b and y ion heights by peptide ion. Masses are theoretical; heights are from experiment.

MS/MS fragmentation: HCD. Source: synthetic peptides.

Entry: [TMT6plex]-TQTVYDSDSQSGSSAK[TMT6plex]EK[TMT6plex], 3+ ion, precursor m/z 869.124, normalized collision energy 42
331.2179, 63 <b(1)>; 376.2757, 55 <y(1)>; 431.7917, 8 <y(3)++>; 459.2765, 56 <b(2)>
467.3103, 10 <y(4)++>; 505.3183, 34 <y(2)>; 510.8263, 17 <y(5)++>; 554.3423, 8 <y(6)++>
560.3242, 100 <b(3)>; 582.8531, 14 <y(7)++>; 626.3691, 18 <y(8)++>; 659.3926, 84 <b(4)>
690.3984, 6 <y(9)++>; 733.9144, 34 <y(10)++>; 822.4559, 22 <b(5)>; 834.9438, 15 <y(12)++>
862.5762, 16 <y(3)>; 892.4573, 5 <y(13)++>; 933.6133, 14 <y(4)>; 937.4828, 51 <b(6)>
973.9890, 5 <y(14)++>; 1020.6454, 10 <y(5)>; 1023.5232, 3 <y(15)++>; 1024.5149, 8 <b(7)>
1074.0470, 4 <y(16)++>; 1107.6774, 4 <y(6)>; 1139.5417, 26 <b(8)>; 1164.6989, 12 <y(7)>
1251.7308, 13 <y(8)>; 1466.8215, 5 <y(10)>

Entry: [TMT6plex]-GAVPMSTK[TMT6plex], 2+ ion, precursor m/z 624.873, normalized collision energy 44
287.1917, 21 <b(1)>; 358.2288, 100 <b(2)>; 376.2757, 19 <y(1)>; 457.2972, 51 <b(3)>
477.3234, 11 <y(2)>; 554.3500, 2 <b(4)>; 564.3555, 17 <y(3)>; 685.3904, 4 <b(5)>
695.3959, 5 <y(4)>; 772.4225, 3 <b(6)>; 792.4487, 44 <y(5)>; 891.5171, 4 <y(6)>
962.5542, 1 <y(7)>

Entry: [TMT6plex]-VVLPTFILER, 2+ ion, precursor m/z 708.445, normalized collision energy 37
175.1190, 94 <y(1)>; 304.1616, 7 <y(2)>; 329.2386, 99 <b(1)>; 417.2456, 7 <y(3)>
428.3070, 100 <b(2)>; 438.2529, 2 <y(7)++>; 530.3297, 6 <y(4)>; 541.3911, 91 <b(3)>
638.4438, 2 <b(4)>; 677.3981, 7 <y(5)>; 739.4915, 33 <b(5)>; 778.4457, 6 <y(6)>
875.4985, 94 <y(7)>; 886.5599, 49 <b(6)>; 988.5826, 44 <y(8)>; 999.6440, 26 <b(7)>
1087.6510, 86 <y(9)>; 1112.7280, 8 <b(8)>; 1241.7706, 15 <b(9)>

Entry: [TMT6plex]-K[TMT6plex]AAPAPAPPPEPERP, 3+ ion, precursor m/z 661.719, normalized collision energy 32
116.0706, 1 <y(1)>; 272.1717, 5 <y(2)>; 294.2177, 3 <b(1)++>; 329.7362, 6 <b(2)++>
362.6848, 7 <y(6)++>; 365.2548, 60 <b(3)++>; 411.2112, 37 <y(7)++>; 413.7812, 9 <b(4)++>
449.2997, 86 <b(5)++>; 459.7376, 91 <y(8)++>; 495.2562, 1 <y(9)++>; 497.8261, 15 <b(6)++>
498.2671, 19 <y(4)>; 533.3447, 100 <b(7)++>; 543.7825, 4 <y(10)++>; 581.8711, 6 <b(8)++>
587.4281, 3 <b(1)>; 627.3097, 3 <y(5)>; 627.8275, 2 <y(12)++>; 658.4652, 4 <b(2)>
724.3624, 20 <y(6)>; 729.5023, 19 <b(3)>; 743.4451, 5 <b(11)++>; 821.4152, 33 <y(7)>
826.5551, 2 <b(4)>; 897.5922, 22 <b(5)>; 918.4680, 41 <y(8)>; 989.5051, 8 <y(9)>
1065.6821, 34 <b(7)>; 1086.5579, 23 <y(10)>; 1157.5950, 3 <y(11)>; 1254.6477, 11 <y(12)>

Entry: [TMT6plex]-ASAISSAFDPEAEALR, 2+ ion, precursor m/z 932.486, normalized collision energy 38
175.1190, 23 <y(1)>; 288.2030, 3 <y(2)>; 301.2073, 20 <b(1)>; 359.2401, 16 <y(3)>
388.2393, 23 <b(2)>; 459.2765, 38 <b(3)>; 488.2827, 2 <y(4)>; 559.3198, 18 <y(5)>
572.3605, 21 <b(4)>; 659.3926, 9 <b(5)>; 746.4246, 6 <b(6)>; 785.4152, 100 <y(7)>
817.4617, 7 <b(7)>; 964.5301, 3 <b(8)>; 1079.5570, 16 <b(9)>; 1118.5476, 2 <y(10)>
1205.5797, 3 <y(11)>; 1292.6117, 3 <y(12)>

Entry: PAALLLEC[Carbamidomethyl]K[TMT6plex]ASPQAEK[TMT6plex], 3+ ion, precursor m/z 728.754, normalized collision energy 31
169.0972, 23 <b(2)>; 240.1343, 54 <b(3)>; 353.2183, 45 <b(4)>; 376.2757, 31 <y(1)>
401.2370, 21 <y(5)++>; 444.7531, 4 <y(6)++>; 466.3024, 35 <b(5)>; 505.3183, 12 <y(2)>
576.3555, 18 <y(3)>; 579.3865, 13 <b(6)>; 613.3624, 13 <b(9)++>; 648.8810, 12 <b(10)++>
658.9006, 10 <y(8)++>; 692.3970, 33 <b(11)++>; 704.4140, 11 <y(4)>; 708.4291, 24 <b(7)>
738.9159, 32 <y(9)++>; 801.4668, 100 <y(5)>; 803.4372, 69 <y(10)++>; 859.9792, 91 <y(11)++>
888.4988, 25 <y(6)>; 916.5212, 66 <y(12)++>; 959.5359, 17 <y(7)>; 973.0633, 22 <y(13)++>
1008.5818, 29 <y(14)++>; 1044.1003, 14 <y(15)++>; 1383.7867, 10 <b(11)>

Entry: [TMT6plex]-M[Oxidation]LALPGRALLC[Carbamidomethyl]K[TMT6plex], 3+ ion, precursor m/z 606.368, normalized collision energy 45
268.6568, 2 <y(2)++>; 325.1989, 2 <y(3)++>; 376.2757, 63 <y(1)>; 377.2056, 17 <b(1)>
490.2897, 14 <b(2)>; 495.3100, 8 <y(6)++>; 523.8207, 3 <y(7)++>; 536.3064, 100 <y(2)>
561.3268, 23 <b(3)>; 572.3471, 36 <y(8)++>; 628.8892, 11 <y(9)++>; 649.3904, 64 <y(3)>
664.4077, 32 <y(10)++>; 674.4108, 20 <b(4)>; 720.9498, 17 <y(11)++>; 762.4745, 38 <y(4)>
833.5116, 35 <y(5)>; 1046.6342, 2 <y(7)>; 1143.6870, 16 <y(8)>; 1256.7710, 3 <y(9)>
1327.8081, 2 <y(10)>

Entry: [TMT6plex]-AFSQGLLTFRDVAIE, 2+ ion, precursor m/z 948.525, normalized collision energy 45
148.0604, 7 <y(1)>; 261.1445, 5 <y(2)>; 301.2073, 100 <b(1)>; 332.1816, 3 <y(3)>
448.2757, 43 <b(2)>; 532.2928, 1 <y(9)++>; 535.3077, 27 <b(3)>; 663.3663, 27 <b(4)>
675.8902, 3 <b(10)++>; 702.3781, 8 <y(6)>; 720.3878, 91 <b(5)>; 733.4037, 7 <b(11)++>
833.4719, 47 <b(6)>; 849.4465, 4 <y(7)>; 946.5559, 16 <b(7)>; 950.4942, 2 <y(8)>
1047.6036, 4 <b(8)>; 1063.5782, 2 <y(9)>; 1176.6624, 2 <y(10)>; 1194.6720, 1 <b(9)>
1233.6837, 2 <y(11)>; 1448.7744, 3 <y(13)>; 1564.8685, 1 <b(12)>